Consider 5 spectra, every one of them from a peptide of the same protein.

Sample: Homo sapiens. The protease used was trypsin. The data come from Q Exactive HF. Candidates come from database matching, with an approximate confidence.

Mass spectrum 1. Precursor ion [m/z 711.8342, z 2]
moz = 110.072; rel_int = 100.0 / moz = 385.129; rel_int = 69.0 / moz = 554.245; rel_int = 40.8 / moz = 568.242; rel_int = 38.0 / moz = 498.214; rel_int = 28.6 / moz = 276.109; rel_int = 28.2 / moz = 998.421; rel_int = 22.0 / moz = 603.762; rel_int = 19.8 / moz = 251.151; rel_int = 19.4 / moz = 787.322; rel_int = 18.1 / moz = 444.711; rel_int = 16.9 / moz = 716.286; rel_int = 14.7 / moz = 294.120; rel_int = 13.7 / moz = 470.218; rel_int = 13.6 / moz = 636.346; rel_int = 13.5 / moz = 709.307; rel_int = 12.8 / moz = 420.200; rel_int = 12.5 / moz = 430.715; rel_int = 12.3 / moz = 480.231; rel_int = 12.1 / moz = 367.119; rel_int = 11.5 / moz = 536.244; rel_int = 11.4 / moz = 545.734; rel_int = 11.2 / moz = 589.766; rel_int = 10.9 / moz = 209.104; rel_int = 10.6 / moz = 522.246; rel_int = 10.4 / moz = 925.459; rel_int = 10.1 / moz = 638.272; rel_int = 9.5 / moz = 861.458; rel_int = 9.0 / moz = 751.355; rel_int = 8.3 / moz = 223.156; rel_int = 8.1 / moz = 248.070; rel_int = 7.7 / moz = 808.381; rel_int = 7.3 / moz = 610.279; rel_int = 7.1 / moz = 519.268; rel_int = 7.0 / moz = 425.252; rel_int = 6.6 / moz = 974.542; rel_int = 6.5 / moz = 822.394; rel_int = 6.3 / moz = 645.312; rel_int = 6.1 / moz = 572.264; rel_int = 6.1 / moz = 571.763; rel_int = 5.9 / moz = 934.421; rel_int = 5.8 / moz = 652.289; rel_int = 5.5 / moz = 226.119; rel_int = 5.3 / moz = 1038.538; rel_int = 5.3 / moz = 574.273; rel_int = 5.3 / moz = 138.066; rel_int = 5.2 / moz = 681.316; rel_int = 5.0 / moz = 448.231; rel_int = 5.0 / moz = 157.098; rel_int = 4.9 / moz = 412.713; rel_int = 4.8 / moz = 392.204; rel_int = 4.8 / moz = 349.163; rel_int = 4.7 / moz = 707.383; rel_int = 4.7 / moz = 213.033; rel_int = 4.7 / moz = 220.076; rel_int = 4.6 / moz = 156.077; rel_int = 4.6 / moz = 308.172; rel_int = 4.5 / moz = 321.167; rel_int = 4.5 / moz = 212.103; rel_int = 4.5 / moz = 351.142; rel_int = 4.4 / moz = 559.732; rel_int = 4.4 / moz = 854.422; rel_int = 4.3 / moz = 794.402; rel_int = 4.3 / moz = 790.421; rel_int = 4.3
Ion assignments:
* 425.252 = y4+
* 636.346 = y6+
* 707.383 = y7+
* 854.422 = y8+
* 925.459 = y9+
* 1038.538 = y10+
* 248.070 = b2+
* 385.129 = b3+
* 498.214 = b4+
* 716.286 = b6+
* 787.322 = b7+
* 998.421 = b9+
* 568.242 = b10++
* 603.762 = b11++
* 790.421 = y8-CH4SO+
* 861.458 = y9-CH4SO+
* 974.542 = y10-CH4SO+
* 367.119 = b3-H2O+
* 652.289 = b6-CH4SO+
* 934.421 = b9-CH4SO+
* 559.732 = b10-NH3++
* 220.076 = a2+
* 470.218 = a4+
* 209.104 = internal HA
* 212.103 = internal PN
* 223.156 = internal HL-CO
* 251.151 = internal HL
* 308.172 = internal HAV
* 349.163 = internal PNH
* 420.200 = internal APNH
* 519.268 = internal PNHAV
* 110.072 = imm. H
Leading candidate: SC[Carbamidomethyl]HLAM[Oxidation]APNHAVV
Confidence in the match: 0.99
Runners-up: none close

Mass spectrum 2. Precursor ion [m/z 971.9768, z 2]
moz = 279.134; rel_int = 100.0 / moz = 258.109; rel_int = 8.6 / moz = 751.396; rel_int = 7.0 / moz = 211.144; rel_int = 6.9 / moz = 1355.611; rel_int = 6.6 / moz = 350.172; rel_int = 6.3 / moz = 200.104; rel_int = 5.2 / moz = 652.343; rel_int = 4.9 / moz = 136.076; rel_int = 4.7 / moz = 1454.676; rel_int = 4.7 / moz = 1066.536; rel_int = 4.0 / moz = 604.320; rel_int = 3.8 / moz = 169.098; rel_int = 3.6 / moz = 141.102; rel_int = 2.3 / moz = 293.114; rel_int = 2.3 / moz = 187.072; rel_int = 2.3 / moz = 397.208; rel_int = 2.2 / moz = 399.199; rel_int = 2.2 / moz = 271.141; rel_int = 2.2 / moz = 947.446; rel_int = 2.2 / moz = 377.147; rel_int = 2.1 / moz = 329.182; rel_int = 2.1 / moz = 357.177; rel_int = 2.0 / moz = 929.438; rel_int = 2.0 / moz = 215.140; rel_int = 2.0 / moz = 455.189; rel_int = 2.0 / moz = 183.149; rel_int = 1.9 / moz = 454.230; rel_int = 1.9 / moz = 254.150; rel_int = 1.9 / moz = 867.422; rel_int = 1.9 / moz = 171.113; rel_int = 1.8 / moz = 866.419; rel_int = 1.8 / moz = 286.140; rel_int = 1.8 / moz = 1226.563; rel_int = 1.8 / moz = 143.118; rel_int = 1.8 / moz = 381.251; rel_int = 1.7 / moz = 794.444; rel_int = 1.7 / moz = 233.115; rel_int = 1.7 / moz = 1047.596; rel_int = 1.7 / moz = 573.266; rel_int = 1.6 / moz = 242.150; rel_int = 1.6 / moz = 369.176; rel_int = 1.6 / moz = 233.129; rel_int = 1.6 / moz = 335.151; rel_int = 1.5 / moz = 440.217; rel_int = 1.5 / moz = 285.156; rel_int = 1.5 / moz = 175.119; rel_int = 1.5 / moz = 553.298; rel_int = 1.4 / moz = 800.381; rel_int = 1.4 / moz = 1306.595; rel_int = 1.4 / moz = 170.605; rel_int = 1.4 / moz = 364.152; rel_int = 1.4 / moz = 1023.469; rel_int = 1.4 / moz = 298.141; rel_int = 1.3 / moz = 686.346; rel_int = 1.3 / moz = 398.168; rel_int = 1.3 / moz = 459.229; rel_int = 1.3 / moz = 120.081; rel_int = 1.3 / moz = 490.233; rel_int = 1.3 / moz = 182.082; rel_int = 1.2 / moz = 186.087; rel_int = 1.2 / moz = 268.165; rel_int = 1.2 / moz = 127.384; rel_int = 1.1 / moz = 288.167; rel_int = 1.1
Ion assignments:
* 182.082 = y1+
* 279.134 = y2+
* 350.172 = y3+
* 187.072 = b2+
* 258.109 = b3+
* 357.177 = b4+
* 800.381 = b9+
* 947.446 = b10+
* 440.217 = b5-H2O+
* 553.298 = b6-H2O+
* 929.438 = b10-H2O+
* 329.182 = a4+
* 141.102 = internal AP-CO
* 143.118 = internal AV-CO
* 169.098 = internal AP
* 171.113 = internal AV
* 215.140 = internal TL
* 242.150 = internal AGL
* 286.140 = internal DAV
* 293.114 = internal YE
* 364.152 = internal YEA
* 377.147 = internal DGGF
* 120.081 = imm. F
* 136.076 = imm. Y
Leading candidate: ADAVTLDGGFIYEAGLAPY
Confidence in the match: 0.99
Runners-up: none close

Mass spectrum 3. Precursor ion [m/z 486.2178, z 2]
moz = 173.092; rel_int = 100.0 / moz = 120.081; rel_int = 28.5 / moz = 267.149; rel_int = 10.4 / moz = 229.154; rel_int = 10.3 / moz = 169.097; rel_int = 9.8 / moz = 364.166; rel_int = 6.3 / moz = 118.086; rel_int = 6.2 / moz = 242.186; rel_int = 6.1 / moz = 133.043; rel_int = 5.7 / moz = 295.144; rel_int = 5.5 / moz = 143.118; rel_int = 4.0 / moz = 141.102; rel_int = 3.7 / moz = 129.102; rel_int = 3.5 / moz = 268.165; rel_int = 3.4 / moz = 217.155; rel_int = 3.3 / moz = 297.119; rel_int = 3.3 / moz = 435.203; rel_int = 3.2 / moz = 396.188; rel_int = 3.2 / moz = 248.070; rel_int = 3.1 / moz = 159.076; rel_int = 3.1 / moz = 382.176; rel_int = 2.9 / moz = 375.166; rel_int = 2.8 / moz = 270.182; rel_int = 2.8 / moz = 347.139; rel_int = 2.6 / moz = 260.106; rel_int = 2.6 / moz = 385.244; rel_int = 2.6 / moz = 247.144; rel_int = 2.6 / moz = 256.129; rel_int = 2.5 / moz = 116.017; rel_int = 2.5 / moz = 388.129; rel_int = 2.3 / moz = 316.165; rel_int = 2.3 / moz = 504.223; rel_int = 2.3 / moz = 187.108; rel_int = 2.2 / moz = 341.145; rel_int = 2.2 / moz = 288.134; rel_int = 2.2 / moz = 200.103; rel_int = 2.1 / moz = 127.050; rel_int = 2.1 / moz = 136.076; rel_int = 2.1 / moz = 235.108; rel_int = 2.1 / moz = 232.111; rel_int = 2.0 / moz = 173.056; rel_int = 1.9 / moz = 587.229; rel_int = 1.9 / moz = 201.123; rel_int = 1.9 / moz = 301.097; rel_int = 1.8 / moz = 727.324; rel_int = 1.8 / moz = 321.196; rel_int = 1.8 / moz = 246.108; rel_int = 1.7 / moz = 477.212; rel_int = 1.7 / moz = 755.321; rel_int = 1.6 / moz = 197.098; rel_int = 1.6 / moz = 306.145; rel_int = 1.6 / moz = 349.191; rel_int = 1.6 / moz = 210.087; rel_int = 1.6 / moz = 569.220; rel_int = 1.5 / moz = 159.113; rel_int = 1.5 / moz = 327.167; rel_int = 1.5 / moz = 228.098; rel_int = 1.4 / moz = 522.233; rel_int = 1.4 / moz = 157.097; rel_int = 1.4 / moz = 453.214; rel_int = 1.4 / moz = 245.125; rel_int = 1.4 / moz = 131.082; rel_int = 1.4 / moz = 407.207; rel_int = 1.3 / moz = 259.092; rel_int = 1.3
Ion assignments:
* 173.092 = y2+
* 295.144 = b2+
* 382.176 = b3+
* 453.214 = b4+
* 364.166 = b3-H2O+
* 435.203 = b4-H2O+
* 522.233 = b5-H2O+
* 267.149 = a2+
* 477.212 = precursor-H2O++
* 131.082 = internal SA-CO
* 159.076 = internal SA
* 228.098 = internal SAS-H2O
* 232.111 = internal C[Carbamidomethyl]V-CO
* 235.108 = internal FS
* 246.108 = internal SAS
* 248.070 = internal SC[Carbamidomethyl]
* 260.106 = internal C[Carbamidomethyl]V
* 288.134 = internal FSA-H2O
* 306.145 = internal FSA
* 347.139 = internal SC[Carbamidomethyl]V
* 120.081 = imm. F
* 133.043 = imm. C(cam)
Leading candidate: FFSASC[Carbamidomethyl]VPG
Confidence in the match: 0.95
Runners-up: none close

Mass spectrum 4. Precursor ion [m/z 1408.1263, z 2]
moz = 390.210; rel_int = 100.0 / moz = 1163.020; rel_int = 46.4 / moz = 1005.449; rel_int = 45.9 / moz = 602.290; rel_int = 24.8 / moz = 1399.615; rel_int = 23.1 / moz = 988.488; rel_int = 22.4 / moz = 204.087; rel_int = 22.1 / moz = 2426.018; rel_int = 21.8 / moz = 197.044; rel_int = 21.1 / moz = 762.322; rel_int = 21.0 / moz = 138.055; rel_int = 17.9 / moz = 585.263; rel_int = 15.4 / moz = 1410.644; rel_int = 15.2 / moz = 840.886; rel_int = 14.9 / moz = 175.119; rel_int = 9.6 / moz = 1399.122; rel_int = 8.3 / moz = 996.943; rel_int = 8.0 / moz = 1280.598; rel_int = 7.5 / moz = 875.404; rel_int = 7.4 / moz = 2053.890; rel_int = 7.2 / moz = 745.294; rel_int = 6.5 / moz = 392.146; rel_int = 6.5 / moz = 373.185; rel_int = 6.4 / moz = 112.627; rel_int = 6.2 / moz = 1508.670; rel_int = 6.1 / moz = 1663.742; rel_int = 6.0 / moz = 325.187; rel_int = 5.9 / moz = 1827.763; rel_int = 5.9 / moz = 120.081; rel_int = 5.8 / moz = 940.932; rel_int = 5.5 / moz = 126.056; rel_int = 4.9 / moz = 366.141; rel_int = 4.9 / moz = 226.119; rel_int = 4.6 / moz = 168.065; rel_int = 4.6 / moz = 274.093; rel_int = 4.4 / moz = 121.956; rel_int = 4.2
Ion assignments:
* 175.119 = y1+
* 390.210 = y3+
* 602.290 = y5+
* 762.322 = y6+
* 875.404 = y7+
* 988.488 = y8+
* 1280.598 = y10+
* 840.886 = y13++
* 940.932 = y15++
* 1005.449 = y16++
* 1163.020 = y19++
* 1827.763 = b15+
* 2426.018 = b20+
* 373.185 = y3-NH3+
* 585.263 = y5-NH3+
* 745.294 = y6-NH3+
* 1663.742 = y13-NH3+
* 996.943 = y16-NH3++
* 1399.122 = precursor-H2O++
* 1399.615 = precursor-NH3++
* 392.146 = internal FED
* 120.081 = imm. F
Leading candidate: VFEDLSDEAERDEYELLC[Carbamidomethyl]PDNTR
Confidence in the match: 0.99
Runners-up: none close

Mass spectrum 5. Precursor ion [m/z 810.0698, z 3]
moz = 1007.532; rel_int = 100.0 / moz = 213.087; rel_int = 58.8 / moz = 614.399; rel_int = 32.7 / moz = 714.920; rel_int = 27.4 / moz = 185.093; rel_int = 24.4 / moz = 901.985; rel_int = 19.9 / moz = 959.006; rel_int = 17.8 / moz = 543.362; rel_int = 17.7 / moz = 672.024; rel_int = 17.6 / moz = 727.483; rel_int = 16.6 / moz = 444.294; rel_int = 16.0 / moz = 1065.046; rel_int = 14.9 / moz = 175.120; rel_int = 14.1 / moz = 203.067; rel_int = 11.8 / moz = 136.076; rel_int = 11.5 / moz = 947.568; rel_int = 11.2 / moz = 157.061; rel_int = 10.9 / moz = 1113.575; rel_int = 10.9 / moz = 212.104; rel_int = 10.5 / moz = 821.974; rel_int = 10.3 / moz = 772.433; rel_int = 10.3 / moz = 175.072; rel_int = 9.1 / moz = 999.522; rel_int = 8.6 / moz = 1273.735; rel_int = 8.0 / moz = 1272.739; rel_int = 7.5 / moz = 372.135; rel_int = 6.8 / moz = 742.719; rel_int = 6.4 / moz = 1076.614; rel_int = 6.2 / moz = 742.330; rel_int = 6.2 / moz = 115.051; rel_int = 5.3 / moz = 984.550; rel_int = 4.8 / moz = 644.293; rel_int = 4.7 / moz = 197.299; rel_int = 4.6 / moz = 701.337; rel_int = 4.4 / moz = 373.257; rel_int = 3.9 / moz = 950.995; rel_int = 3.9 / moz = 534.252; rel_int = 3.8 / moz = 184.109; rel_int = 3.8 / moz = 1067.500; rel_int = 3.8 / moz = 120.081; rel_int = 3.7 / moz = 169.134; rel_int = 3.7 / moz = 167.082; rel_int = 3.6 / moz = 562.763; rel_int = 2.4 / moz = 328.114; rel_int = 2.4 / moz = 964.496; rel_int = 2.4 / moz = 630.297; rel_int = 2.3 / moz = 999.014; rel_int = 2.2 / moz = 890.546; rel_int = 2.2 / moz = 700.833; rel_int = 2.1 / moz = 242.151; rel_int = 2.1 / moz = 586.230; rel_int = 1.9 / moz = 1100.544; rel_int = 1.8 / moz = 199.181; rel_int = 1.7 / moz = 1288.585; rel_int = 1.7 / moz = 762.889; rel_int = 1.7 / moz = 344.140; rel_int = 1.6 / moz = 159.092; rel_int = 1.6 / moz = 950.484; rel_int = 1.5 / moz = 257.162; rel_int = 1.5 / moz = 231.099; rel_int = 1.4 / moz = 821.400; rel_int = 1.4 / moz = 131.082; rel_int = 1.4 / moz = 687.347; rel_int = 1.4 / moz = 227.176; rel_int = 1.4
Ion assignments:
* 175.120 = y1+
* 373.257 = y3+
* 444.294 = y4+
* 543.362 = y5+
* 614.399 = y6+
* 727.483 = y7+
* 890.546 = y8+
* 947.568 = y9+
* 1076.614 = y10+
* 1272.739 = y12+
* 714.920 = y13++
* 772.433 = y14++
* 821.974 = y15++
* 901.985 = y16++
* 959.006 = y17++
* 1007.532 = y18++
* 1065.046 = y19++
* 1113.575 = y20++
* 742.719 = y20+++
* 203.067 = b2+
* 257.162 = y2-NH3+
* 999.014 = y18-NH3++
* 175.072 = a2+
* 184.109 = internal PN-CO
* 185.093 = internal DP-CO
* 212.104 = internal PN
* 213.087 = internal DP
* 242.151 = internal AVA
* 328.114 = internal DPD
* 372.135 = internal PNC[Carbamidomethyl]
* 586.230 = internal PNC[Carbamidomethyl]VD
* 742.330 = internal PNC[Carbamidomethyl]VDR
* 136.076 = imm. Y
* 1273.735 = y12+ isotope
Leading candidate: SDPDPNC[Carbamidomethyl]VDRPVEGYLAVAVVR
Confidence in the match: 0.99
Runners-up: none close

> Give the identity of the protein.
Lactotransferrin (LTF, P02788).

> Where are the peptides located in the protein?
ADAVTLDGGFIYEAGLAPY (73-91), FFSASCVPG (171-179), VFEDLSDEAERDEYELLCPDNTR (233-255), SDPDPNCVDRPVEGYLAVAVVR (440-461), SCHLAMAPNHAVV (607-619).

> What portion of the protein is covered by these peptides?
Residues covered: 86; residues in the protein: 710; coverage: 12%.